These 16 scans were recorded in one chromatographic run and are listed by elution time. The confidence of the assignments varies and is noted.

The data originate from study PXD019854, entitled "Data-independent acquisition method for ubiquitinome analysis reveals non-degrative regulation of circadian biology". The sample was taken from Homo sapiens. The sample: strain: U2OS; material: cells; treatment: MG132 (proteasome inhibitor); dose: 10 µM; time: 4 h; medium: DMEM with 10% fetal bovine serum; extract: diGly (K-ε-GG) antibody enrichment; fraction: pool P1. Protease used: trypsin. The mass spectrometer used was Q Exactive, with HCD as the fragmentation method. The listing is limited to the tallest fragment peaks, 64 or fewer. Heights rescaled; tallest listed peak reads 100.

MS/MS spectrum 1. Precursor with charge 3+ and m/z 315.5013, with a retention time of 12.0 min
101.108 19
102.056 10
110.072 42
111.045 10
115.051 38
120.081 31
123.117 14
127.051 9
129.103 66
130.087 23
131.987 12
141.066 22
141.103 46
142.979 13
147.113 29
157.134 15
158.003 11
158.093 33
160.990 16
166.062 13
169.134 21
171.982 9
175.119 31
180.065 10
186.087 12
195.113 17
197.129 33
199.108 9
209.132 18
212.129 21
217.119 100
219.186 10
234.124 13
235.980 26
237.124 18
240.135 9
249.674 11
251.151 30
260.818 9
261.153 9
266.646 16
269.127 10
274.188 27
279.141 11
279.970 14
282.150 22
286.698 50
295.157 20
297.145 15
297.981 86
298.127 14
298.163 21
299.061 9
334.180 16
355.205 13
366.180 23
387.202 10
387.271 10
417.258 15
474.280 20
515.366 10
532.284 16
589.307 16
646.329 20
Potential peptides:
#1 NALGDGK[+114.0429]R	secure, 99%
Chemical formula: C37H65N15O14
Mass error: -1.6 ppm
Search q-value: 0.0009
Measured neutral mass: 943.482 Da
Marked peaks: a2 158.093, y1 175.119, y4++ 295.157, y3 474.280, y5 646.329, y2++ 209.132, y4 589.307, y2 417.258, b2 186.087

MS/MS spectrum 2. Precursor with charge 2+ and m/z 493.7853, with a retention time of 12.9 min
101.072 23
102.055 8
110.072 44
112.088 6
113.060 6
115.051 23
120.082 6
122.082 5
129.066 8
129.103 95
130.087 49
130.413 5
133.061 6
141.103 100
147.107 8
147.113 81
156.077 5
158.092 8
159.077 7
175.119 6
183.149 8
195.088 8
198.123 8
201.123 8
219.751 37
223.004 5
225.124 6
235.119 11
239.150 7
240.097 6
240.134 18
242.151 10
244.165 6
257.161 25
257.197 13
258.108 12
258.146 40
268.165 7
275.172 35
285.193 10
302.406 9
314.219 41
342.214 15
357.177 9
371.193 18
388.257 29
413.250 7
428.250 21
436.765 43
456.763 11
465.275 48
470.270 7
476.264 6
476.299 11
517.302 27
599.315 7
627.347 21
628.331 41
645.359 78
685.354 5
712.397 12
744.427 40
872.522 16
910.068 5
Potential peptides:
#1 K[+114.0429]VQELQK	secure, 99%
Chemical formula: C42H75N13O14
Mass error: +0.4 ppm
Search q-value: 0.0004
Measured neutral mass: 985.556 Da
Marked peaks: y1-H2O 129.103, y1 147.113, y5 645.359, y1-NH3 130.087, y5-NH3 628.331, a2 314.219, y2-NH3 258.146, y6 744.427, y2 275.172, y3 388.257, y4 517.302, y2-H2O 257.161, immonium Q 101.072, y5-H2O 627.347, internal QEL 371.193, b2 342.214, b5 712.397, internal VQE 357.177, immonium E 102.055, b3 470.270, b4 599.315

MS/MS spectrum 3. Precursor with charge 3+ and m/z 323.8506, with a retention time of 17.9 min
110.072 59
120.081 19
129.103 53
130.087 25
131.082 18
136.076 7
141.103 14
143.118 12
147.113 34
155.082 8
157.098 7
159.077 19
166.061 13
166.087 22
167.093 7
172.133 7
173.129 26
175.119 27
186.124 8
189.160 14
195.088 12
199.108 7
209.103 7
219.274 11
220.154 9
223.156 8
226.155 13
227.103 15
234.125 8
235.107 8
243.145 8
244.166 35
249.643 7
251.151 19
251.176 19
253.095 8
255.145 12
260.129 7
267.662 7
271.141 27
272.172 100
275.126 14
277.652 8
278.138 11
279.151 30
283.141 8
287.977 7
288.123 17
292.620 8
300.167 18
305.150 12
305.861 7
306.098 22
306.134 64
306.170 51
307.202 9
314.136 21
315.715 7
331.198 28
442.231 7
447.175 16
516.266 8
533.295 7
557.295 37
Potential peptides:
#1 GK[+114.0429]LPESPK	secure, 99%
Chemical formula: C42H72N12O14
Mass error: +0.9 ppm
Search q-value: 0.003
Measured neutral mass: 968.530 Da
Marked peaks: a2 272.172, y1-H2O 129.103, y5 557.295, y2 244.166, y1 147.113, y5++ 279.151, y3 331.198, y1-NH3 130.087, internal PES 314.136, b2 300.167, y2-H2O 226.155, b2-NH3 283.141, y3-H2O++ 157.098, y4-H2O 442.231

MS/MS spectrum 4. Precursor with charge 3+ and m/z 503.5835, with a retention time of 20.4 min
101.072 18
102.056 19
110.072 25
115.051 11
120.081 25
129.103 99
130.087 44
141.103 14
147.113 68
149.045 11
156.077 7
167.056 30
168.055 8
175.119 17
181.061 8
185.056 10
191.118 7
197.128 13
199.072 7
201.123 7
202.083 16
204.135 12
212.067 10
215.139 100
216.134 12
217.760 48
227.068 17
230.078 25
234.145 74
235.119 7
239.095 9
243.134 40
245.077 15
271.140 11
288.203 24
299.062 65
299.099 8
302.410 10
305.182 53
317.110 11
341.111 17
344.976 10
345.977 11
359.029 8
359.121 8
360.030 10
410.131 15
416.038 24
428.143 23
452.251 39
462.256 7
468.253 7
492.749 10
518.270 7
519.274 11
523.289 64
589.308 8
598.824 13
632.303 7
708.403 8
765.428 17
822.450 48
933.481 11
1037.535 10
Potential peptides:
#1 IEDNSQGK[+114.0429]AFASK	secure, 99%
Chemical formula: C63H101N19O24
Mass error: +1.3 ppm
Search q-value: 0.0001
Measured neutral mass: 1507.729 Da
Marked peaks: a2 215.139, y1-H2O 129.103, y2 234.145, y1 147.113, y5 523.289, y3 305.182, y7 822.450, y1-NH3 130.087, b2 243.134, y4 452.251, immonium F 120.081, internal DN 230.078, immonium E 102.056, immonium Q 101.072, internal ED-H2O 227.068, y6 765.428, internal EDN-H2O 341.111, internal NS 202.083, internal ED 245.077, y2-H2O 216.134, y9++ 519.274, internal DNS 317.110, y8-NH3 933.481, y9 1037.535, internal DNS-H2O 299.099, internal EDN 359.121, internal GK[+114.0429]AF 518.270

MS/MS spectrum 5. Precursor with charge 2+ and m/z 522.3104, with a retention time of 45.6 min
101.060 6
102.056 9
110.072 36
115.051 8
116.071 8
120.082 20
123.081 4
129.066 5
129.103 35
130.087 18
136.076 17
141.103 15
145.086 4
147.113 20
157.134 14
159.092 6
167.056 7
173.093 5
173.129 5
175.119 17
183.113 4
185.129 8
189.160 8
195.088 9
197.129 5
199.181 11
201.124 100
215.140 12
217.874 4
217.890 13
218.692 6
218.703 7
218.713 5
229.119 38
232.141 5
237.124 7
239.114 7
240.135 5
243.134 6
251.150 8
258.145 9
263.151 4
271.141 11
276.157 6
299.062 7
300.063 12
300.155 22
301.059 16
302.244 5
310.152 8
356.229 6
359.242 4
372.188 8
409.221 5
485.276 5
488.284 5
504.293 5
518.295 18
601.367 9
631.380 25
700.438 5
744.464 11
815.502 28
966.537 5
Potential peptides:
#1 DIAILK[+114.0429]EK	secure, 99%
Chemical formula: C46H82N12O15
Mass error: +3.8 ppm
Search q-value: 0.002
Measured neutral mass: 1042.606 Da
Marked peaks: a2 201.124, b2 229.119, y1-H2O 129.103, y6 815.502, y4 631.380, b3 300.155, y1 147.113, y1-NH3 130.087, y3 518.295, y5 744.464, y2-H2O 258.145, immonium E 102.056, y2 276.157, internal LK[+114.0429]E 485.276

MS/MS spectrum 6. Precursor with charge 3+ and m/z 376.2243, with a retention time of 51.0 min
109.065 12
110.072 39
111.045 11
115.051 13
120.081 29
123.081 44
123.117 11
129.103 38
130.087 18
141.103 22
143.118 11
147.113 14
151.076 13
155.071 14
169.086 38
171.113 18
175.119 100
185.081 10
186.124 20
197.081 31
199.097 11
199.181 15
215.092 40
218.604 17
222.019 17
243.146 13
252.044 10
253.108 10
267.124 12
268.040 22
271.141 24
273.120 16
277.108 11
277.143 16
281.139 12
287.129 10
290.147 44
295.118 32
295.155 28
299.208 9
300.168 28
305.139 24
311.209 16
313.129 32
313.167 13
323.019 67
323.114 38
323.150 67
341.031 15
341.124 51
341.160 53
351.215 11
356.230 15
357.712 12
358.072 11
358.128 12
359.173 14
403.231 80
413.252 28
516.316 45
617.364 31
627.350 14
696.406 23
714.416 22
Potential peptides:
#1 GK[+114.0429]IPTLIDR	secure, 99%
Chemical formula: C49H87N15O15
Mass error: +0.4 ppm
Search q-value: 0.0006
Measured neutral mass: 1125.651 Da
Marked peaks: y1 175.119, y3 403.231, y4 516.316, y2 290.147, y5 617.364, b2 300.168, b3 413.252, y6-H2O 696.406, y6 714.416, y2-NH3 273.120, y6++ 357.712

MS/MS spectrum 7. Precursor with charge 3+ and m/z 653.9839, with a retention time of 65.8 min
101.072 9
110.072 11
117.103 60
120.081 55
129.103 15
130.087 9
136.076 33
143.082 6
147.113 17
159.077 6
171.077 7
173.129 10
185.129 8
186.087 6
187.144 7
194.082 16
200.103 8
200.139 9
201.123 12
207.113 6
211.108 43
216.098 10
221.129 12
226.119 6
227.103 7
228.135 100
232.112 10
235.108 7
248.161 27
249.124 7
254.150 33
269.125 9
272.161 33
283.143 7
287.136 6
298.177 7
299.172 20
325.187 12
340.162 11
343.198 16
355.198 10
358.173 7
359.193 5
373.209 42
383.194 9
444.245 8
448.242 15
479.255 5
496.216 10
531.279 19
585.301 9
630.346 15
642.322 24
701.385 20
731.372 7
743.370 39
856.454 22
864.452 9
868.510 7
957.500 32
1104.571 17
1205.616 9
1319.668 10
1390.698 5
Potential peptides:
#1 TDM[+15.9949]EK[+114.0429]LTFYAVSAPEK	probable, 90%
Chemical formula: C86H134N20O30S
Mass error: +0.2 ppm
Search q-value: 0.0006
Measured neutral mass: 1958.930 Da
Marked peaks: immonium F 120.081, y3 373.209, immonium Y 136.076, y7 701.385, y5 531.279, y1 147.113, y1-H2O 129.103, y6 630.346, y3-H2O 355.198, y1-NH3 130.087, y8 864.452, y4 444.245
Likely co-fragmented peptide: VQASLAANTFTITGHAETK, charge 3, m/z 654.01; its peaks: b2 228.135, y2 248.161, b3 299.172, y4 448.242, y5 585.301, y6 642.322, y7 743.370, b9 856.454, y9 957.500, b11 1104.571, y11 1205.616, y12 1319.668, y13 1390.698

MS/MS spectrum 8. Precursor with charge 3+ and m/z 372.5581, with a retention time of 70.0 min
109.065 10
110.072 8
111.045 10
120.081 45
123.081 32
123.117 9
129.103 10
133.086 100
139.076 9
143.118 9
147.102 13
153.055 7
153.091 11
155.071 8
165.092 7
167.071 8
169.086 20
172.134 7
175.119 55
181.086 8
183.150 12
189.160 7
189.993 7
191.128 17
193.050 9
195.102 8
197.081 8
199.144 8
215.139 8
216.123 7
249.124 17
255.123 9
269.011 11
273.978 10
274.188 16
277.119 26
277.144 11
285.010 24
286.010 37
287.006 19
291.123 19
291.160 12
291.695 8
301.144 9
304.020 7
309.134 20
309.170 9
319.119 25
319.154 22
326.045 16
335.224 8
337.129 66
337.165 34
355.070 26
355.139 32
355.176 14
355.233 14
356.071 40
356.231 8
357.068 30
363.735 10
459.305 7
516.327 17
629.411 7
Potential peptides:
#1 FEIPIK[+114.0429]VR	secure, 99%
Chemical formula: C52H86N14O13
Mass error: +2.3 ppm
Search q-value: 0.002
Measured neutral mass: 1114.652 Da
Marked peaks: y1 175.119, immonium F 120.081, b2 277.119, y3 516.327, a2 249.124, y2 274.188, y5++ 363.735, y4 629.411

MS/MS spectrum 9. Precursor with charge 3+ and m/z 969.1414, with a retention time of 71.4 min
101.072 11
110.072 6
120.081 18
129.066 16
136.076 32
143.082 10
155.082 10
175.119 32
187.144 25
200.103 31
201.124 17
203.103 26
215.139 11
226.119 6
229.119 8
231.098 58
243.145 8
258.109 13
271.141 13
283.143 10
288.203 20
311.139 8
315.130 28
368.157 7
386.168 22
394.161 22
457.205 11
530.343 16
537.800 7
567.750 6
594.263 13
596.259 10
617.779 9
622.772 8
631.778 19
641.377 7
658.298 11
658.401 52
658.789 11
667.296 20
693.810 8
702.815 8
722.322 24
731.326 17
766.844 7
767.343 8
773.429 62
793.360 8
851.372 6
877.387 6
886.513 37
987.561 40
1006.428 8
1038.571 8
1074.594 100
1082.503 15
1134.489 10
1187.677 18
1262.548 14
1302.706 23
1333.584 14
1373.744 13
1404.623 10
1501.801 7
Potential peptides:
#1 TEYFAQHEQGAAAGAADISTLDQK[+114.0429]LR	secure, 99%
Chemical formula: C124H193N37O44
Mass error: +0.7 ppm
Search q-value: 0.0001
Measured neutral mass: 2904.402 Da
Marked peaks: y8 1074.594, y5 773.429, b2 231.098, y4 658.401, y7 987.561, y6 886.513, y1 175.119, immonium Y 136.076, internal AQ 200.103, internal EQG 315.130, a2 203.103, internal TL-CO 187.144, b6-H2O 722.322, y10 1302.706, b3 394.161, internal EQGA 386.168, y2 288.203, b12++ 667.296, b11++ 631.778, y9 1187.677, immonium F 120.081, b14++ 731.326, internal IS 201.124, internal GA 129.066, y3 530.343, b12 1333.584, b11 1262.548, internal EQ 258.109, y11 1373.744, b5-H2O 594.263, internal GAAA 271.141, internal TL 215.139, b12-NH3++ 658.789, immonium Q 101.072, internal AA 143.082, internal YF-CO 283.143, b9 1134.489, b13 1404.623, b10++ 596.259, b16-H2O++ 793.360, b11-H2O++ 622.772, b13++ 702.815, b13-H2O++ 693.810, internal YF 311.139, b15++ iso1 767.343, b8 1006.428, internal DI 229.119, y13 1501.801, y4-NH3 641.377, b15++ 766.844, y8++ 537.800, b7 877.387, b9++ 567.750, immonium H 110.072

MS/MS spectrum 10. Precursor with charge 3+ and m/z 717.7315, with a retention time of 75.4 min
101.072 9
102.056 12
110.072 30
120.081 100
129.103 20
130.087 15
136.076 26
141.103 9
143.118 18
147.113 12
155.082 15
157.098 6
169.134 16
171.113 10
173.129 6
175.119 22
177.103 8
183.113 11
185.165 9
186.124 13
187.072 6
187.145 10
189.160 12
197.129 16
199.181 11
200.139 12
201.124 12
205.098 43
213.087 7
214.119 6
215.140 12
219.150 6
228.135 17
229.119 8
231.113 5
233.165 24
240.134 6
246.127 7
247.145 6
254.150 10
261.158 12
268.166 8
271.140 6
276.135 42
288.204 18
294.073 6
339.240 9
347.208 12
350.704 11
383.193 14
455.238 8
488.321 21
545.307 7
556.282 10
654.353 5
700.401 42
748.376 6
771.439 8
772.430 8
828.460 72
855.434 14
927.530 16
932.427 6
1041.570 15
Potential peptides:
#1 VPGIDATTK[+114.0429]LNVGAPDVTLR	secure, 99%
Chemical formula: C93H159N27O31
Mass error: +1.5 ppm
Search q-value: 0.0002
Measured neutral mass: 2150.173 Da
Marked peaks: y8 828.460, y6 700.401, y1 175.119, y4 488.321, y2 288.204, internal VGA 228.135, y9 927.530, b2 197.129, a2 169.134, y10 1041.570, internal PGID 383.193, y3-H2O++ 186.124, y6++ 350.704, b3 254.150, y7 771.439, internal PGI 268.166, internal NVG 271.140, b7 654.353

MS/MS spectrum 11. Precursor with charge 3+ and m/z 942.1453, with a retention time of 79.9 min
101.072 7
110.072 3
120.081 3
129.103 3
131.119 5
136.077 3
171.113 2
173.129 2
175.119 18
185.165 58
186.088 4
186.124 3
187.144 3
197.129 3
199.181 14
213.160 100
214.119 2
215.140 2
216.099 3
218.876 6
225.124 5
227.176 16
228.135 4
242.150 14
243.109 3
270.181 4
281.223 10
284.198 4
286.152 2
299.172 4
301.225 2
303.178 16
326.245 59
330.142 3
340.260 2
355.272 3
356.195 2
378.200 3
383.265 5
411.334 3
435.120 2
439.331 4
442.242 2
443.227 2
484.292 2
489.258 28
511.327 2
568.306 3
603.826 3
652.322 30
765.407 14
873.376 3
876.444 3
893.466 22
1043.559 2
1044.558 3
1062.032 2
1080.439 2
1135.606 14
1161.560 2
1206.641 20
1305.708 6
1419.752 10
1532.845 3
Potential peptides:
#1 VILLGQSM[+15.9949]DDGM[+15.9949]INVAK[+114.0429]QLYWQR	secure, 99%
Chemical formula: C123H198N34O38S2
Mass error: +3.3 ppm
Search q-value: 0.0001
Measured neutral mass: 2823.414 Da
Marked peaks: b2 213.160, b3 326.245, a2 185.165, y4 652.322, y3 489.258, y6 893.466, y8 1206.641, y1 175.119, internal IL 227.176, y2 303.178, y5 765.407, internal IL-CO 199.181, y7 1135.606, internal QL 242.150, y10 1419.752, immonium Q 101.072, y9 1305.708, internal GQ 186.088, internal LGQ 299.172, b4 439.331, internal IN 228.135, internal LLG 284.198, a4 411.334, y11 1532.845, immonium Y 136.077, y8++ 603.826, internal NV-CO 186.124, y6-NH3 876.444, y7++ 568.306, internal QS 216.099, internal M[+15.9949]DDG 435.120, internal LG 171.113, y2-NH3 286.152, internal K[+114.0429]QL 484.292, internal AK[+114.0429]Q 442.242, internal ILL 340.260, internal NV 214.119

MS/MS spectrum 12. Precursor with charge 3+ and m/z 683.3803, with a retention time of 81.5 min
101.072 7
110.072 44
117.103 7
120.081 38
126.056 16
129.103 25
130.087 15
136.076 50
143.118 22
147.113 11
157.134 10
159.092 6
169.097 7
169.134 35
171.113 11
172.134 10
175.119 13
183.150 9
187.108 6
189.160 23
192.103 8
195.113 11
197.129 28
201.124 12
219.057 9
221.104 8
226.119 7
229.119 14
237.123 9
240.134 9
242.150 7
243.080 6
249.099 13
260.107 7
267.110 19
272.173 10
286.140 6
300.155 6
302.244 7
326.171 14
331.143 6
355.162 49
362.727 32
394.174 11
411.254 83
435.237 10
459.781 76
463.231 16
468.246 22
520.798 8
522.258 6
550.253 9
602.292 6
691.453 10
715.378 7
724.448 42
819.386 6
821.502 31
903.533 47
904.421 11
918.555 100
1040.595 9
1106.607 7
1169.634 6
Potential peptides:
#1 YTDGLPAADLIPPPLK[+114.0429]PR	probable, 90%
Chemical formula: C94H150N24O27
Mass error: +4.3 ppm
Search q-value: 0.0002
Measured neutral mass: 2047.119 Da
Marked peaks: y7 918.555, y6++ 411.254, y7++ 459.781, immonium Y 136.076, internal PAAD 355.162, y5 724.448, y5++ 362.727, y6 821.502, internal PAADL 468.246, y1 175.119, y2 272.173, b5 550.253, internal PAA 240.134, a2 237.123, internal ADL 300.155, internal DGL 286.140, a5 522.258

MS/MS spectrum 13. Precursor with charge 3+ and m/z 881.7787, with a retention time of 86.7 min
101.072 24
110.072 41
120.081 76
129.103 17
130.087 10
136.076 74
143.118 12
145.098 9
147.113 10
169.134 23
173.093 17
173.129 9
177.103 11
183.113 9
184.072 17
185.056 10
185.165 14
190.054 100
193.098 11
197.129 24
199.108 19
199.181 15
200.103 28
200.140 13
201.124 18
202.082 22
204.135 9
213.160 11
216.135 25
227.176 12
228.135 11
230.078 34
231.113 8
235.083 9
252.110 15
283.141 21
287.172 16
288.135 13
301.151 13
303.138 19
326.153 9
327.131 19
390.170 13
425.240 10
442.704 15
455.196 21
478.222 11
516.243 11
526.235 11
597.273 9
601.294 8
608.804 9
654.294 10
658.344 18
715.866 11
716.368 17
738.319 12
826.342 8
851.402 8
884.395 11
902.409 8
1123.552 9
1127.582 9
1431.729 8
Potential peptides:
#1 [+42.0106]-M[+15.9949]ISPSLELLHSGLC[+57.0215]K[+114.0429]FPEVEGK	probable, 90%
Chemical formula: C116H187N29O37S2
Mass error: +2.2 ppm
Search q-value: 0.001
Measured neutral mass: 2642.314 Da
Marked peaks: b1 190.054, immonium F 120.081, immonium H 110.072, b2 303.138, y6 658.344, y1-H2O 129.103, b3 390.170, y1-NH3 130.087, y1 147.113, y2 204.135, y19++ 1127.582

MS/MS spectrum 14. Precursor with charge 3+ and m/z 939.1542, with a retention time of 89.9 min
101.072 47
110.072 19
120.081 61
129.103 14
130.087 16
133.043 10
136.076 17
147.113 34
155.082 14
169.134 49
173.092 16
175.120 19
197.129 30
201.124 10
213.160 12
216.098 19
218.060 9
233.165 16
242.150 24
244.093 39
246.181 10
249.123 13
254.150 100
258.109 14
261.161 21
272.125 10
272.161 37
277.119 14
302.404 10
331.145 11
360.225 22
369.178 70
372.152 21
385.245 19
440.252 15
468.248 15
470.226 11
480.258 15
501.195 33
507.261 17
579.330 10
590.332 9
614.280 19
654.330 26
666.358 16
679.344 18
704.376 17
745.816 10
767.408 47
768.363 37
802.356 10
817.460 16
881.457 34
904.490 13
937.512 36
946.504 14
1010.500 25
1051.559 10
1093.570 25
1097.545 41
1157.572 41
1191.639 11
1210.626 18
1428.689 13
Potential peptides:
#1 ATVLQK[+114.0429]TSFTPVGDVFELNFM[+15.9949]NVK	secure, 99%
Chemical formula: C127H199N31O39S
Mass error: +5.2 ppm
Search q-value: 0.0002
Measured neutral mass: 2814.441 Da
Marked peaks: b3-H2O 254.150, internal PVGD 369.178, immonium F 120.081, immonium Q 101.072, y9 1157.572, b3 272.161, y7 881.457, y1 147.113, y5 654.330, y9-CH4SO 1093.570, y8 1010.500, y3 360.225, b4 385.245, y4 507.261, y6-CH4SO 704.376, y1-NH3 130.087, y7-CH4SO 817.460, b2 173.092, internal PVGDV 468.248, b2-H2O 155.082, y1-H2O 129.103, y8-CH4SO 946.504, y12 1428.689, b10 1191.639, internal VGD 272.125, y2 246.181, y5-CH4SO 590.332

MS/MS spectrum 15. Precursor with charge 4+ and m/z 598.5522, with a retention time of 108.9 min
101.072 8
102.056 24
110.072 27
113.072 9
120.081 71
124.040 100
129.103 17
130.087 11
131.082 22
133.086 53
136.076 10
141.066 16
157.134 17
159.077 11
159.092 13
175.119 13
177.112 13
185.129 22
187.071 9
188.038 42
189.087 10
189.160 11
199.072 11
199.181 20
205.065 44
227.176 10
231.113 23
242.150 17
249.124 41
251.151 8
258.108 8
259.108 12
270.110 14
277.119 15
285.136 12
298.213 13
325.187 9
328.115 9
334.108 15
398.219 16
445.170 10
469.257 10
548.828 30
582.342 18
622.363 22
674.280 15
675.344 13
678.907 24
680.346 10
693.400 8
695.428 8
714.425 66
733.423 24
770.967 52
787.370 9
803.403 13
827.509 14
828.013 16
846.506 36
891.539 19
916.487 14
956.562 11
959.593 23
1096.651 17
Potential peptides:
#1 DTELAEELLQWFLQEEK[+114.0429]R	uncertain, 60%
#2 none of these	uncertain, 40%
Measured neutral mass: 2390.180 Da
Marked peaks: immonium F 120.081, immonium E 102.056, y6 916.487, y5 803.403, y4 675.344, y1 175.119, immonium W 159.092, b2-H2O 199.072, a2 189.087, y9-H2O++ 680.346, b3-H2O 328.115, immonium Q 101.072

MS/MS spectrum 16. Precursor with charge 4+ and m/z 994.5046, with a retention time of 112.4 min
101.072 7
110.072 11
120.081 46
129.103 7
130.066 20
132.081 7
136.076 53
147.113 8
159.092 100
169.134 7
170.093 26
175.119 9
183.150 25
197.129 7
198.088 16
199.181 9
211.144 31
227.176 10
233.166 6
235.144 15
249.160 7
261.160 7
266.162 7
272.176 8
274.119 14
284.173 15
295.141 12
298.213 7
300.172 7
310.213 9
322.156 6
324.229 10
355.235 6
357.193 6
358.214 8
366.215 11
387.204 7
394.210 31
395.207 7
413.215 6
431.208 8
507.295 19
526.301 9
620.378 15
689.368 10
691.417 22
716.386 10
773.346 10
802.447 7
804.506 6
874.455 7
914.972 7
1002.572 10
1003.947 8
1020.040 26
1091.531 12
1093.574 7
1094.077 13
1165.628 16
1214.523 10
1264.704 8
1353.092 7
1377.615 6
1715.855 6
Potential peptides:
#1 VYDDM[+15.9949]AFRYLSWILFPLLGC[+57.0215]YAVYSLLYLEHK	probable, 90%
Chemical formula: C192H276N40O48S2
Mass error: +1.7 ppm
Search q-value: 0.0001
Measured neutral mass: 3973.989 Da
Marked peaks: immonium W 159.092, immonium Y 136.076, immonium F 120.081, internal PL 211.144, y17++ 1020.040, internal PL-CO 183.150, y9 1165.628, y2 284.173, a2 235.144, internal SW 274.119, y18++ iso1 1094.077, immonium H 110.072, b12-H2O++ 773.346, y8 1002.572, y5 689.368, internal PLL 324.229, internal IL 227.176, internal IL-CO 199.181, y4 526.301, internal WI-CO 272.176, y10 1264.704, y1 147.113, internal LFP 358.214, y6 802.447, internal WI 300.172, internal LSW 387.204, y1-H2O 129.103, y2-H2O 266.162, y18++ 1093.574, y15++ 914.972, y3-H2O 395.207, internal LF 261.160, b11 1377.615, internal LF-CO 233.166, y3 413.215, y14 1715.855